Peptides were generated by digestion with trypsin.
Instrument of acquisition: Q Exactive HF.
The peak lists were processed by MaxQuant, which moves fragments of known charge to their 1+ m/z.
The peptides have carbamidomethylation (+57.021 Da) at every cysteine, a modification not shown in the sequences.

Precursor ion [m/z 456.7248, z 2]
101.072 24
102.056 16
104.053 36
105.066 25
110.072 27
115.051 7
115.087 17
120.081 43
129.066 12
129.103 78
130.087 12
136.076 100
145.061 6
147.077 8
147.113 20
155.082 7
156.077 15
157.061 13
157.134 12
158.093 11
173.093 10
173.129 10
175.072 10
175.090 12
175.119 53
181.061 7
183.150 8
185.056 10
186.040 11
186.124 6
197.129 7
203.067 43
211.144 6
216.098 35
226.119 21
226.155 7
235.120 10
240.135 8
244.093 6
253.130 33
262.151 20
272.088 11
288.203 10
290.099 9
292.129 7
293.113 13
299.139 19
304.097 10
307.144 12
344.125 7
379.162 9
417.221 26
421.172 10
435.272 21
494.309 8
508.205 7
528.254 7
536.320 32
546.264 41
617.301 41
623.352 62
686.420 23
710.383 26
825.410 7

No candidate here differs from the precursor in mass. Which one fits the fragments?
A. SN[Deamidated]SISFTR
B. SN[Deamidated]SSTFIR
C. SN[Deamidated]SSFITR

Select B (SN[Deamidated]SSTFIR). The b and y ions that match come to 6 for A, 9 for B and 7 for C.

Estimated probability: 98%
Assigned peaks:
* 175.119 = y1
* 288.203 = y2
* 435.272 = y3
* 536.320 = y4
* 623.352 = y5
* 710.383 = y6
* 825.410 = y7
* 203.067 = b2
* 290.099 = b3
* 158.093 = y1-NH3
* 185.056 = b2-H2O
* 186.040 = b2-NH3
* 272.088 = b3-H2O
* 175.072 = a2
* 120.081 = immonium F